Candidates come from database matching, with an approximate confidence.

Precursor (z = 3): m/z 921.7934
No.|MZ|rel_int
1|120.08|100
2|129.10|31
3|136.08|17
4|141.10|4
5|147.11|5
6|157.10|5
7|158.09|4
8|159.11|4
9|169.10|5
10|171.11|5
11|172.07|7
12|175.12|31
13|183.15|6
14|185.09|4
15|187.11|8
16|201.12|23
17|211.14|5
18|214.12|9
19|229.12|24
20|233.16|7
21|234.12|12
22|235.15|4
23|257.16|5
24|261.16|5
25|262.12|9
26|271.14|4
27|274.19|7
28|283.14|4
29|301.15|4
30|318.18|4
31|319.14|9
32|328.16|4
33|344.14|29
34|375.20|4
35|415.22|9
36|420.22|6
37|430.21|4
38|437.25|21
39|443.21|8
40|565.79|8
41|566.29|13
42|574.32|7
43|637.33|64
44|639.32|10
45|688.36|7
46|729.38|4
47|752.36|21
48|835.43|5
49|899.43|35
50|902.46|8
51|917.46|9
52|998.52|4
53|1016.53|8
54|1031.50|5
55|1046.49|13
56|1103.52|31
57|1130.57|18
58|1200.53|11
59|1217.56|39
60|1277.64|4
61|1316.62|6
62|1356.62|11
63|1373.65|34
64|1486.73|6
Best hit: VEDVKGTTSVNFLGVNGFFDAEYVR (99%)
Modifications: none
Formula: C125H187N31O40
Backbone bonds with an ion: 20 of 24
From protein: Outer membrane protein beta-barrel domain-containing protein (TDE_1717, Q73LZ5)
Species: Treponema denticola
Residues the ladder does not order: V1-E2, K5-T7, T8-S9
Fragment annotation: 120.08 = immonium F, 129.10 = int. GV-CO, 136.08 = immonium Y, 157.10 = int. GV, 158.09 = y1-NH3, 159.11 = int. SV-CO, 169.10 = int. SV-H2O, 171.11 = int. LG, 172.07 = int. NG, 175.12 = y1, 187.11 = int. SV, 201.12 = a2, 214.12 = int. VN, 229.12 = b2, 233.16 = int. FL-CO, 234.12 = int. NF-CO, 257.16 = y2-NH3, 261.16 = int. FL, 262.12 = int. NF, 271.14 = int. GVN, 274.19 = y2, 318.18 = int. FLG, 319.14 = int. NGF, 328.16 = int. GVNG, 344.14 = b3, 375.20 = int. NFL, 415.22 = a4, 420.22 = y3-NH3, 437.25 = y3, 443.21 = b4, 565.79 = b11++, 566.29 = y4, 637.33 = y5, 639.32 = b12++, 729.38 = b7, 752.36 = y6, 899.43 = y7, 917.46 = b9, 998.52 = b10-H2O, 1016.53 = b10, 1046.49 = y8, 1103.52 = y9, 1130.57 = b11, 1200.53 = y10-NH3, 1217.56 = y10, 1277.64 = b12, 1316.62 = y11, 1356.62 = y12-NH3, 1373.65 = y12, 1486.73 = y13

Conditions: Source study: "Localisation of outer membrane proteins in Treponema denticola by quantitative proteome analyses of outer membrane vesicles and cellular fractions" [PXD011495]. Sampled organism(s): Treponema denticola ATCC 35405. Experimental condition: strain: ATCC 35405. Proteins were subjected to digestion with trypsin. Source instrument: Q Exactive.